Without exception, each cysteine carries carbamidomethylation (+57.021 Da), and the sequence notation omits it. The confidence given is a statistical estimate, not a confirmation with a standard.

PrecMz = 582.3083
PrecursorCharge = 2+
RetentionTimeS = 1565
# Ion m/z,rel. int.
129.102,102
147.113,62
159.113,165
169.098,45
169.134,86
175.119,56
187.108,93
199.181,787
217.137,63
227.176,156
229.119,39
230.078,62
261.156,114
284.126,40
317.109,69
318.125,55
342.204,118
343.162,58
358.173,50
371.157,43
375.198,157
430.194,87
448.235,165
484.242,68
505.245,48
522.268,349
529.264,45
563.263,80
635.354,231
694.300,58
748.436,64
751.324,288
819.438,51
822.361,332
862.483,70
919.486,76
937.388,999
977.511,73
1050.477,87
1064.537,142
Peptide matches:
1. VSDNLIFNNK | 99%
Modified residues: none | Chemical formula: C51H82N14O17 | Calculated mass: 1162.5982 Da | Intensity explained: 36% | Bonds covered: 9 of 9 | Order not fixed by the main ion series: none
Fragment annotation: {"y(1)-H2O": 129.102, "y(1)": 147.113, "a(2)": 159.113, "b(2)-H2O": 169.098, "b(2)": 187.108, "y(2)": 261.156, "b(3)-H2O": 284.126, "internal SDN": 317.109, "internal DNL": 343.162, "y(3)-NH3": 358.173, "y(3)": 375.198, "internal SDNL": 430.194, "y(4)-NH3": 505.245, "y(4)": 522.268, "b(5)": 529.264, "y(5)": 635.354, "y(6)": 748.436, "y(7)": 862.483, "y(8)": 977.511, "y(9)": 1064.537}
Likely co-fragmented peptide: LIDAGMDICR, 2+, precursor 582.28. Ions: y(1) 175.119, b(2) 227.176, b(3) 342.204, y(3) 448.235, y(4) 563.263, y(5) 694.300, y(6) 751.324, y(7) 822.361, y(8) 937.388, y(9) 1050.477

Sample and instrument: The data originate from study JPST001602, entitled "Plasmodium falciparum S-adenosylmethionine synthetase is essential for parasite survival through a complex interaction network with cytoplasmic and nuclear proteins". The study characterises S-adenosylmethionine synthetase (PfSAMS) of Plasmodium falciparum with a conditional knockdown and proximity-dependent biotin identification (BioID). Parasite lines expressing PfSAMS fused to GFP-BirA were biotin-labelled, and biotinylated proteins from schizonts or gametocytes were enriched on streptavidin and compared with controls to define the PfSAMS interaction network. Sample details: organism: Plasmodium falciparum; strain: NF54; extract: streptavidin pull-down of biotinylated proteins; method: nanoLC-MS/MS Orbitrap Exploris 480 DDA positive mode. enzyme=trypsin. Peptides were fragmented with HCD.